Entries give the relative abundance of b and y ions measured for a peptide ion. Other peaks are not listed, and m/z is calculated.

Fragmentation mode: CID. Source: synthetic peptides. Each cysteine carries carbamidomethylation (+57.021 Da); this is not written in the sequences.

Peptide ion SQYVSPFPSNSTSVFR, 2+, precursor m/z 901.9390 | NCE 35
• 322.187; 3 y(2)
• 379.161; 14 b(3)
• 421.256; 1 y(3)
• 449.225; 1 y(8)++
• 478.230; 10 b(4)
• 497.751; 1 y(9)++
• 508.288; 3 y(4)
• 565.262; 12 b(5)
• 571.285; 1 y(10)++
• 609.336; 2 y(5)
• 619.812; 7 y(11)++
• 662.314; 1 b(6)
• 663.328; 15 y(12)++
• 696.367; 5 y(6)
• 712.862; 2 y(13)++
• 794.394; 21 y(14)++
• 809.383; 19 b(7)
• 810.410; 5 y(7)
• 858.423; 1 y(15)++
• 897.442; 1 y(8)
• 906.436; 1 b(8)
• 994.495; 55 y(9)
• 1107.510; 2 b(10)
• 1141.564; 4 y(10)
• 1194.543; 1 b(11)
• 1238.616; 100 y(11)
• 1295.590; 2 b(12)
• 1325.648; 71 y(12)
• 1382.622; 1 b(13)
• 1424.717; 13 y(13)
• 1481.691; 3 b(14)
• 1587.780; 4 y(14)
• 1628.759; 2 b(15)

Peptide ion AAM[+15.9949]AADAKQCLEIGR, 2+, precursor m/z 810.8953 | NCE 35
• 232.140; 4 y(2)
• 290.117; 8 b(3)
• 345.224; 24 y(3)
• 361.154; 7 b(4)
• 432.191; 9 b(5)
• 438.224; 2 y(7)++
• 474.267; 19 y(4)
• 502.271; 6 y(8)++
• 537.790; 6 y(9)++
• 547.218; 16 b(6)
• 574.265; 2 b(11)++
• 587.351; 11 y(5)
• 595.303; 4 y(10)++
• 618.255; 19 b(7)
• 630.822; 9 y(11)++
• 638.787; 2 b(12)++
• 666.340; 25 y(12)++
• 695.329; 7 b(13)++
• 739.858; 33 y(13)++
• 746.350; 21 b(8)
• 747.382; 57 y(6)
• 775.377; 26 y(14)++
• 874.409; 14 b(9)
• 875.440; 77 y(7)
• 1003.535; 48 y(8)
• 1034.439; 6 b(10)
• 1074.572; 100 y(9)
• 1147.523; 9 b(11)
• 1189.599; 46 y(10)
• 1260.636; 26 y(11)
• 1276.566; 21 b(12)
• 1331.674; 21 y(12)
• 1389.650; 11 b(13)
• 1446.672; 4 b(14)

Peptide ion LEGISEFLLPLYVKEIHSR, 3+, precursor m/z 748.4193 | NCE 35
• 243.134; 5 b(2)
• 262.151; 1 y(2)
• 300.155; 4 b(3)
• 321.172; 1 y(5)++
• 385.219; 7 y(6)++
• 399.210; 1 y(3)
• 413.239; 5 b(4)
• 434.754; 1 y(7)++
• 500.271; 2 b(5)
• 512.294; 2 y(4)
• 516.285; 2 y(8)++
• 621.354; 11 y(10)++
• 629.314; 3 b(6)
• 641.337; 4 y(5)
• 677.896; 14 y(11)++
• 734.438; 19 y(12)++
• 776.383; 4 b(7)
• 807.972; 24 y(13)++
• 866.482; 2 b(15)++
• 868.500; 4 y(7)
• 872.493; 21 y(14)++
• 889.467; 5 b(8)
• 916.009; 100 y(15)++
• 972.551; 8 y(16)++
• 991.554; 5 b(17)++
• 1001.062; 86 y(17)++
• 1002.551; 7 b(9)
• 1031.563; 2 y(8)
• 1065.583; 4 y(18)++
• 1099.603; 1 b(10)
• 1144.647; 1 y(9)
• 1212.688; 1 b(11)
• 1241.700; 2 y(10)
• 1354.784; 1 y(11)
• 1474.819; 1 b(13)

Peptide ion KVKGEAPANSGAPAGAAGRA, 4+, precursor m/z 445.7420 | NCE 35
• 152.092; 1 y(3)++
• 178.636; 1 b(3)++
• 187.611; 2 y(4)++
• 207.147; 1 b(4)++
• 223.130; 3 y(5)++
• 228.171; 1 b(2)
• 246.156; 1 y(2)
• 251.640; 5 y(6)++
• 287.159; 1 y(7)++
• 299.171; 1 b(9)+++
• 303.178; 27 y(3)
• 307.187; 1 b(6)++
• 328.182; 1 b(10)+++
• 335.685; 100 y(8)++
• 347.189; 4 b(11)+++
• 355.713; 1 b(7)++
• 356.266; 1 b(3)
• 370.868; 17 b(12)+++
• 371.204; 17 y(9)++
• 374.215; 27 y(4)
• 391.232; 1 b(8)++
• 399.714; 1 y(10)++
• 403.219; 23 b(13)+++
• 413.287; 1 b(4)
• 426.898; 32 b(14)+++
• 443.230; 1 y(11)++
• 448.253; 1 b(9)++
• 469.584; 35 b(16)+++
• 491.769; 1 b(10)++
• 493.263; 49 b(17)+++
• 500.252; 1 y(12)++
• 502.273; 25 y(6)
• 512.271; 2 b(18)+++
• 518.266; 1 y(18)+++
• 520.280; 12 b(11)++
• 535.771; 1 y(13)++
• 542.330; 2 b(5)
• 551.289; 1 y(19)+++
• 555.799; 85 b(12)++
• 564.304; 10 b(19)+++
• 573.310; 5 y(7)
• 584.297; 1 y(14)++
• 604.325; 1 b(13)++
• 613.367; 1 b(6)
• 619.815; 1 y(15)++
• 639.844; 10 b(14)++
• 668.354; 34 b(15)++
• 670.363; 11 y(8)
• 684.337; 1 y(16)++
• 703.873; 31 b(16)++
• 710.420; 1 b(7)
• 739.392; 1 b(17)++
• 741.400; 1 y(9)
• 781.457; 1 b(8)
• 798.422; 1 y(10)
• 885.454; 1 y(11)
• 895.500; 1 b(9)
• 982.532; 1 b(10)

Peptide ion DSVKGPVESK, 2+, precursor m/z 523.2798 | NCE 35
• 147.113; 1 y(1)
• 203.066; 4 b(2)
• 234.145; 45 y(2)
• 244.129; 2 b(5)++
• 280.158; 1 y(5)++
• 302.135; 4 b(3)
• 363.187; 5 y(3)
• 372.716; 11 y(7)++
• 406.711; 2 b(8)++
• 422.250; 16 y(8)++
• 430.230; 3 b(4)
• 450.227; 5 b(9)++
• 462.256; 2 y(4)
• 465.766; 71 y(9)++
• 487.251; 12 b(5)
• 559.309; 12 y(5)
• 584.304; 2 b(6)
• 616.330; 100 y(6)
• 683.372; 9 b(7)
• 744.425; 39 y(7)
• 812.415; 52 b(8)
• 843.493; 5 y(8)
• 899.447; 6 b(9)

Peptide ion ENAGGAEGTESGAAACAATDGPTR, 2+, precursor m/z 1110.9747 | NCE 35
• 315.130; 1 b(3)
• 372.151; 2 b(4)
• 373.219; 2 y(3)
• 429.173; 1 b(5)
• 430.241; 65 y(4)
• 500.210; 3 b(6)
• 545.268; 15 y(5)
• 581.269; 1 y(12)++
• 629.253; 9 b(7)
• 646.315; 51 y(6)
• 653.296; 1 y(14)++
• 686.274; 4 b(8)
• 717.353; 48 y(7)
• 717.818; 48 y(15)++
• 768.341; 1 y(16)++
• 787.322; 3 b(9)
• 788.390; 55 y(8)
• 796.852; 1 y(17)++
• 861.373; 3 y(18)++
• 896.892; 6 y(19)++
• 916.364; 13 b(10)
• 925.403; 5 y(20)++
• 948.420; 99 y(9)
• 953.913; 35 y(21)++
• 989.432; 30 y(22)++
• 1003.396; 19 b(11)
• 1019.457; 100 y(10)
• 1046.453; 26 y(23)++
• 1060.418; 7 b(12)
• 1090.495; 97 y(11)
• 1131.455; 8 b(13)
• 1161.532; 27 y(12)
• 1202.492; 23 b(14)
• 1218.553; 63 y(13)
• 1273.529; 26 b(15)
• 1305.585; 83 y(14)
• 1433.560; 13 b(16)
• 1434.628; 37 y(15)
• 1504.597; 12 b(17)
• 1535.675; 21 y(16)
• 1575.634; 23 b(18)
• 1592.697; 63 y(17)
• 1676.682; 4 b(19)
• 1721.740; 24 y(18)
• 1791.709; 35 b(20)
• 1792.777; 15 y(19)
• 1848.730; 2 b(21)
• 1849.798; 1 y(20)
• 1906.820; 2 y(21)

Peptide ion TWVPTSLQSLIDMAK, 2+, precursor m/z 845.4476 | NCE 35
• 288.134; 16 b(2)
• 349.190; 2 y(3)
• 387.203; 21 b(3)
• 389.212; 1 y(7)++
• 453.242; 1 y(8)++
• 464.217; 4 y(4)
• 484.255; 1 b(4)
• 553.300; 2 y(10)++
• 577.301; 3 y(5)
• 585.303; 1 b(5)
• 652.350; 70 y(12)++
• 672.335; 4 b(6)
• 690.385; 5 y(6)
• 701.884; 40 y(13)++
• 777.417; 11 y(7)
• 785.419; 7 b(7)
• 905.476; 6 y(8)
• 913.478; 3 b(8)
• 1000.510; 3 b(9)
• 1018.560; 5 y(9)
• 1105.592; 4 y(10)
• 1113.594; 1 b(10)
• 1206.640; 3 y(11)
• 1226.678; 5 b(11)
• 1303.693; 100 y(12)
• 1341.705; 2 b(12)
• 1402.761; 8 y(13)
• 1472.745; 1 b(13)
• 1543.782; 2 b(14)

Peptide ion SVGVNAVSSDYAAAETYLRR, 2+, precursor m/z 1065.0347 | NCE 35
• 331.220; 1 y(2)
• 343.198; 2 b(4)
• 444.304; 3 y(3)
• 457.241; 3 b(5)
• 528.278; 14 b(6)
• 607.320; 42 y(10)++
• 607.367; 42 y(4)
• 627.346; 9 b(7)
• 664.833; 13 y(11)++
• 708.349; 14 y(12)++
• 708.415; 14 y(5)
• 714.378; 4 b(8)
• 751.865; 20 y(13)++
• 801.400; 6 y(14)++
• 801.410; 6 b(9)
• 836.918; 24 y(15)++
• 893.940; 12 y(16)++
• 908.495; 33 y(7)
• 916.437; 21 b(10)
• 943.474; 27 y(17)++
• 971.984; 11 y(18)++
• 977.979; 10 b(19)++
• 979.532; 19 y(8)
• 1050.569; 32 y(9)
• 1079.500; 2 b(11)
• 1150.537; 4 b(12)
• 1213.632; 100 y(10)
• 1221.575; 3 b(13)
• 1292.612; 15 b(14)
• 1328.659; 9 y(11)
• 1415.691; 5 y(12)
• 1502.723; 11 y(13)
• 1601.792; 3 y(14)
• 1685.765; 1 b(17)
• 1786.872; 3 y(16)
• 1954.950; 19 b(19)

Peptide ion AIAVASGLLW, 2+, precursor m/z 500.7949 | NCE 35
• 185.128; 5 b(2)
• 205.097; 54 y(1)
• 256.166; 23 b(3)
• 318.181; 20 y(2)
• 355.234; 62 b(4)
• 426.271; 50 b(5)
• 431.265; 2 y(3)
• 488.287; 74 y(4)
• 513.303; 50 b(6)
• 570.325; 2 b(7)
• 575.319; 79 y(5)
• 646.356; 88 y(6)
• 683.409; 27 b(8)
• 745.424; 6 y(7)
• 796.493; 100 b(9)
• 816.461; 8 y(8)

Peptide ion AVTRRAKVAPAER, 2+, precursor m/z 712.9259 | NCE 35
• 272.160; 1 b(3)
• 304.162; 1 y(2)
• 385.730; 2 y(7)++
• 428.262; 5 b(4)
• 472.251; 7 y(4)
• 477.304; 2 b(9)++
• 499.299; 4 y(9)++
• 525.830; 1 b(10)++
• 543.289; 4 y(5)
• 561.349; 3 b(11)++
• 577.349; 3 y(10)++
• 584.363; 3 b(5)
• 625.870; 100 b(12)++
• 642.357; 2 y(6)
• 655.400; 2 b(6)
• 770.452; 3 y(7)
• 783.495; 2 b(7)
• 841.489; 11 y(8)
• 882.563; 1 b(8)
• 953.600; 4 b(9)
• 997.590; 10 y(9)
• 1121.690; 7 b(11)
• 1250.733; 70 b(12)